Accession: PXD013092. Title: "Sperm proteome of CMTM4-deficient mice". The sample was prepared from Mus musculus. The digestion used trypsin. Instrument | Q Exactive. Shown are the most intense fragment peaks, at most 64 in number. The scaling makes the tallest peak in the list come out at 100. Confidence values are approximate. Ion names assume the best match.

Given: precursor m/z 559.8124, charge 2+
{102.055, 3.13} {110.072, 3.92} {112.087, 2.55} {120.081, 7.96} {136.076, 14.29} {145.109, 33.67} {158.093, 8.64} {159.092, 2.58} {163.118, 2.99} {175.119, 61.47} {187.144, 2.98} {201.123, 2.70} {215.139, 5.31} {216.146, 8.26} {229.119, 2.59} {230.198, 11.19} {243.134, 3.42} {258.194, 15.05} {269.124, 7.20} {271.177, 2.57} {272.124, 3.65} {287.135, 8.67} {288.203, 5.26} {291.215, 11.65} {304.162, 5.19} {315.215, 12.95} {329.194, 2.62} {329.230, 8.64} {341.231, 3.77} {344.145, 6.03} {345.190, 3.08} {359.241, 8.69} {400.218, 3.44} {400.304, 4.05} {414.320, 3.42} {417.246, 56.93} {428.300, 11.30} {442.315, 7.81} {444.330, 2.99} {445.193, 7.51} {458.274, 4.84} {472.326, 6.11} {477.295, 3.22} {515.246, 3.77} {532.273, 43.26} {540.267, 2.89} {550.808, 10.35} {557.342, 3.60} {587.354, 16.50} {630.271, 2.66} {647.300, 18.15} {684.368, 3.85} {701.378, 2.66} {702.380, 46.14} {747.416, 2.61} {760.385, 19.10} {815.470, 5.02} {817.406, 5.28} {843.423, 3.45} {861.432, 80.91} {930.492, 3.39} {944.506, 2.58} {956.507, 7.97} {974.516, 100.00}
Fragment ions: 175.119 y1+, 304.162 y2+, 417.246 y3+, 532.273 y4+, 647.300 y5+, 760.385 y6+, 861.432 y7+, 258.194 b1+, 359.241 b2+, 472.326 b3+, 587.354 b4+, 702.380 b5+, 815.470 b6+, 944.506 b7+, 158.093 y1-NH3+, 287.135 y2-NH3+, 400.218 y3-NH3+, 515.246 y4-NH3+, 630.271 y5-NH3+, 843.423 y7-H2O+, 341.231 b2-H2O+, 684.368 b5-H2O+, 230.198 a1+, 444.330 a3+, 550.808 parent-H2O++, 187.144 internal-TL-CO, 201.123 internal-LD-CO, 215.139 internal-TL, 229.119 internal-LD, 243.134 internal-IE, 344.145 internal-LDD, 445.193 internal-TLDD, 102.055 immonium E, 112.087 immonium R-NH3, 145.109 intact tag
What it could be:
1) [+144.1021]-LTLDDIER, probability 0.99
Modifications: an iTRAQ 4-plex tag on the N-terminus | Precursor error: +0.1 ppm | Intensity explained: 67% | Backbone bonds with an ion: 7 of 7 | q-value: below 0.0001 | Measured neutral mass: 1117.610 Da | Residues the ladder does not order: none